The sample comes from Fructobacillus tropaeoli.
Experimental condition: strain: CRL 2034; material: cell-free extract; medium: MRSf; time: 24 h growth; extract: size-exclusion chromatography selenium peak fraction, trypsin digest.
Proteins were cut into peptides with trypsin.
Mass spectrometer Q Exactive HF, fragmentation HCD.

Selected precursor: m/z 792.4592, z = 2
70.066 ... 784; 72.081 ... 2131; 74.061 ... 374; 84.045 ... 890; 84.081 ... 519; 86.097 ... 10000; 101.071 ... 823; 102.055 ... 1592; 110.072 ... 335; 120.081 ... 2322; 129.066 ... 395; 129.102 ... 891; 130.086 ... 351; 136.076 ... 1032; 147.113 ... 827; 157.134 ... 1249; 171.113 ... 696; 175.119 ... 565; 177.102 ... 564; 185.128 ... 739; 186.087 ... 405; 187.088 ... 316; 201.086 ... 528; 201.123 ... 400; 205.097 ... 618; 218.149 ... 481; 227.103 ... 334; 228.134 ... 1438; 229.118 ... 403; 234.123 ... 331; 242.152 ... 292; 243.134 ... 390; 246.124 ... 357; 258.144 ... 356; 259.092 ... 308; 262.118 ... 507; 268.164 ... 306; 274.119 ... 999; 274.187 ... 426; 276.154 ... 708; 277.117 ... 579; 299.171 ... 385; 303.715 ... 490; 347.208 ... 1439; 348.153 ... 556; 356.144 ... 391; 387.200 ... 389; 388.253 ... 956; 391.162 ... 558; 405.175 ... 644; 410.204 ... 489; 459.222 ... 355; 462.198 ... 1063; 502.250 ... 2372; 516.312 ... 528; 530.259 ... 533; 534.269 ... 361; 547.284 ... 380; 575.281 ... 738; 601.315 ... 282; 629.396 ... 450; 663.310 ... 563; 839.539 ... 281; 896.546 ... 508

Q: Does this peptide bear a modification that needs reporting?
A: No, none to report.

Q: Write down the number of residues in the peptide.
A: Residue count: 16.

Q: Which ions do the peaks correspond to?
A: 147.113 = y1 +K; 218.149 = y2 +A; 388.253 = y4 +GL; 516.312 = y5 +Q; 629.396 = y6 +L; 839.539 = y8 +PI; 896.546 = y9 +G; 171.113 = b2 +LG; 228.134 = b3 +G; 575.281 = b6 +FEA; 129.102 = y1-H2O; 130.086 = y1-NH3; 201.123 = y2-NH3; 547.284 = a6; 262.118 = int(GGF); 268.164 = int(IGP); 299.171 = int(LQG); 348.153 = int(FEA); 391.162 = int(GGFE); 405.175 = int(GFEA); 70.066 = Imm-P; 84.045 = Imm-E-H2O; 84.081 = Imm-K-NH3; 86.097 = Imm-L/I; 101.071 = Imm-Q; 102.055 = Imm-E; 120.081 = Imm-F

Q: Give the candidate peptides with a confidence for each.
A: LGGFEAIGPILQGLAK - 99%